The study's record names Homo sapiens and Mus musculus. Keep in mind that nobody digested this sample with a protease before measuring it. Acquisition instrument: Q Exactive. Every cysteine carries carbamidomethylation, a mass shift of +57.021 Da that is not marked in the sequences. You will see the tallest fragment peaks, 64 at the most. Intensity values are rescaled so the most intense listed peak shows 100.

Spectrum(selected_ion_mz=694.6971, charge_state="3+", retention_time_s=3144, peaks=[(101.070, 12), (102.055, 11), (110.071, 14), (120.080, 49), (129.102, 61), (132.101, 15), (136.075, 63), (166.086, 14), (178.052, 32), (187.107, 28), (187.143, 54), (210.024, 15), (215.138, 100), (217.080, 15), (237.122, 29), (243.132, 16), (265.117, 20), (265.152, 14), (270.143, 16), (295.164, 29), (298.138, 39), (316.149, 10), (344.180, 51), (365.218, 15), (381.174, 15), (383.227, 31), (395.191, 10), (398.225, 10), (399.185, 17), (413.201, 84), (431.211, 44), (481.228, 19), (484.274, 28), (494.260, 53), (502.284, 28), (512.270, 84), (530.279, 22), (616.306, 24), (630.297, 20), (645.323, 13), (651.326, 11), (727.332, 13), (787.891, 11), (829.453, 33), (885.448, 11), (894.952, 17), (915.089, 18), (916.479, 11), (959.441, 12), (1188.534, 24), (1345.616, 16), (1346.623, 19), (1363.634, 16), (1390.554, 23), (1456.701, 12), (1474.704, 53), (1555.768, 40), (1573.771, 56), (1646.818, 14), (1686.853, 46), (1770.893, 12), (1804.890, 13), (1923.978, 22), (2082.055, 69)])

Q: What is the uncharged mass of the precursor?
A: The calculation (m/z − 1.00728) × 3 returns 2081.069 Da.

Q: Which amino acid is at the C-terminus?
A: That is leucine or isoleucine (L/I).

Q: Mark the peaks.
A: 132.10 (y1+ +L); 295.16 (y2+ +Y); 616.31 (b5+); 1188.53 (b10+); 630.30 (b11++ +A); 1346.62 (b12+ +S); 1474.70 (b13+ +K); 1573.77 (b14+ +V); 1686.85 (b15+ +I); 727.33 (b6-NH3+); 1456.70 (b13-H2O+); 1555.77 (b14-H2O+); 1770.89 (b16-NH3+); 885.45 (b16-H2O++); 2082.06 (precursor+); 101.07 (immonium Q); 102.06 (immonium E); 136.08 (immonium Y)

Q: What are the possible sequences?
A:
  RESKDQLSEDASKVITYL | very strong, 99%

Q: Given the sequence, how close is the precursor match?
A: The calculated m/z equals 694.6953; accordingly, the error equals +2.6 ppm.

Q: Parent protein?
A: Secretogranin-2 (Scg2, Q03517, Mus musculus), residues 299 to 316.